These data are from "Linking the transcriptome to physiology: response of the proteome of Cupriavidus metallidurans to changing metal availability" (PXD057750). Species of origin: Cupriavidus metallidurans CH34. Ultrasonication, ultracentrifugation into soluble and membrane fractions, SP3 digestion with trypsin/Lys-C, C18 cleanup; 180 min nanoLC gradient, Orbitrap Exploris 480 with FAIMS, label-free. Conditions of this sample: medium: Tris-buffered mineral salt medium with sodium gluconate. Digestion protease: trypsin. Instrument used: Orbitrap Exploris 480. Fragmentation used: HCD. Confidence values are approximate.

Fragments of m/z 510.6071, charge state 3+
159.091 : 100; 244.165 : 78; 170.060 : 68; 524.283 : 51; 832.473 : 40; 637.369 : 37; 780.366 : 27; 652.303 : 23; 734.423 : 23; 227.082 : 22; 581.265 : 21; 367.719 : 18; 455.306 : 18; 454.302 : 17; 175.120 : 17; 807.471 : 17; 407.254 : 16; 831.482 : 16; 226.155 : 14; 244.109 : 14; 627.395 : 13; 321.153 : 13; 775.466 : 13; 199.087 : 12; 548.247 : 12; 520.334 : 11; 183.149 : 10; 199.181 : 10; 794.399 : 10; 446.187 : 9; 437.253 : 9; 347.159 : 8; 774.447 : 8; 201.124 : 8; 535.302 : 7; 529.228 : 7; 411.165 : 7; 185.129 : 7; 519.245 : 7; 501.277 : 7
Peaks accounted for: 524.283: y4; 637.369: y5; 780.366: b9; 652.303: b7; 581.265: b6; 175.120: y1; 807.471: y7; 321.153: y2-NH3; 437.253: y3; 411.165: b4
Candidates, best first:
1. HDSALGAAGLLSVYR - 99%
Molecular formula: C67H108N20O21
Theoretical neutral mass: 1528.7998 Da
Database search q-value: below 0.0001
Precursor neutral mass: 1528.799 Da
Order not fixed by the main ion series: H1-A4, L5-G6, V13-Y14